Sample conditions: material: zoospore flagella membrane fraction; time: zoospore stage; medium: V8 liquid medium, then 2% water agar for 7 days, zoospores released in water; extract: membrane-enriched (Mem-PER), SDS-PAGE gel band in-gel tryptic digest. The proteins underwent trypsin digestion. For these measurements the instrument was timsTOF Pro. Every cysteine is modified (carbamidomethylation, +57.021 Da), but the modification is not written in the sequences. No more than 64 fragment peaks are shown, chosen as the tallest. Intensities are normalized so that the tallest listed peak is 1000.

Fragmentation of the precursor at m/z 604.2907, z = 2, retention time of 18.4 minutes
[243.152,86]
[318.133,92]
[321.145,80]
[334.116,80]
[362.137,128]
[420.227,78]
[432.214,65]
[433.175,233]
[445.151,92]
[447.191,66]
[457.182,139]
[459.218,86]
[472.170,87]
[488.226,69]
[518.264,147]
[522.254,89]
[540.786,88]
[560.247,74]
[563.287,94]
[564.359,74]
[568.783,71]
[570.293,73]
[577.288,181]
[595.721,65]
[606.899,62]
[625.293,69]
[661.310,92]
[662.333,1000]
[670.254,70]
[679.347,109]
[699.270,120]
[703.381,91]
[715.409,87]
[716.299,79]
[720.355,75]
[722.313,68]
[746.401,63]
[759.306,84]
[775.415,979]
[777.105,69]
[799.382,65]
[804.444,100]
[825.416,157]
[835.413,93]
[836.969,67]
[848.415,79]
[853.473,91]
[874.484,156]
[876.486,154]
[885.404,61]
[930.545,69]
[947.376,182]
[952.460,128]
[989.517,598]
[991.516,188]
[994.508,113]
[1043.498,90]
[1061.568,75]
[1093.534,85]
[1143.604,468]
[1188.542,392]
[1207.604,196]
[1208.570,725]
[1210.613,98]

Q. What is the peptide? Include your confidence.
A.
* AM(ox)DVLGGAGICK, probability 90%

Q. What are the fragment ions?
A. int M(ox)DV (362.14) | y(3) (420.23) | b(4) (433.18) | y(11)^2 (568.78) | y(7) (662.33) | y(8) (775.42) | y(9) (874.48) | y(10) (989.52)

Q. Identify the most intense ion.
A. m/z 662.333: y(7), the last 7 residues (GGAGICK), charge 1+.

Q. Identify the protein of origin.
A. Acyl-coenzyme A dehydrogenase (L917_18051, W2KAS3), residues 432 to 443; the same sequence is also encoded elsewhere (other genes: 5).

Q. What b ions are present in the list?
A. b4.

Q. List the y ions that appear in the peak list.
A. y3, y7, y8, y9, y10 and y11.